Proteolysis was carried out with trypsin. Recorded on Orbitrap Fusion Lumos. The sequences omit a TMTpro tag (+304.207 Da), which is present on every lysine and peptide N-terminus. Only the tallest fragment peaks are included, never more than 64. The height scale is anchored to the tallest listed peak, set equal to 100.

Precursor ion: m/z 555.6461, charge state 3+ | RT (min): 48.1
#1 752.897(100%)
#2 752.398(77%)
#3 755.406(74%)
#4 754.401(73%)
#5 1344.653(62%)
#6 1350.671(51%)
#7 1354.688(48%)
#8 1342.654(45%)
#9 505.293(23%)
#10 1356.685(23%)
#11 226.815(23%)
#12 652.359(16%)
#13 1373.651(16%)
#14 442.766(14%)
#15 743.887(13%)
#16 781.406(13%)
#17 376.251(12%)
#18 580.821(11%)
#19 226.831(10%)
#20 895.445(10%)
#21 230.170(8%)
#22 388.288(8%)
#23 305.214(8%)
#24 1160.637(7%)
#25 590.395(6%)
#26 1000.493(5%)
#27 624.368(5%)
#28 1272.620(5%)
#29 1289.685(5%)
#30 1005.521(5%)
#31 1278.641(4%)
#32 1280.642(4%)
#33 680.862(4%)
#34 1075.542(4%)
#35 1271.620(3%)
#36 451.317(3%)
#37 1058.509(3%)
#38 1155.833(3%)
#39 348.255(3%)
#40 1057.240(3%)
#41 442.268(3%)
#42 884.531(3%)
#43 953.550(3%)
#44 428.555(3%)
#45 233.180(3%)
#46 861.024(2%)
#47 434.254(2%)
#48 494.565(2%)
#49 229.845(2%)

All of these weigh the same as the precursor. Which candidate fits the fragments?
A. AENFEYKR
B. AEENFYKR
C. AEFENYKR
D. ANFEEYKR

C (AEFENYKR). Matched b and y ions by option: 7 for A, 7 for B, 11 for C and 4 for D.

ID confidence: almost certain
Annotated peaks:
cleaved tag 305.21
a1 348.26
b1 376.25
y4-NH3++ 434.25
y4++ 442.77
b2 505.29
y6++ 580.82
y2-NH3 590.40
a3 624.37
b3 652.36
b4 781.41
y4 884.53
b5 895.45
b6 1058.51
y6 1160.64
y7 1289.69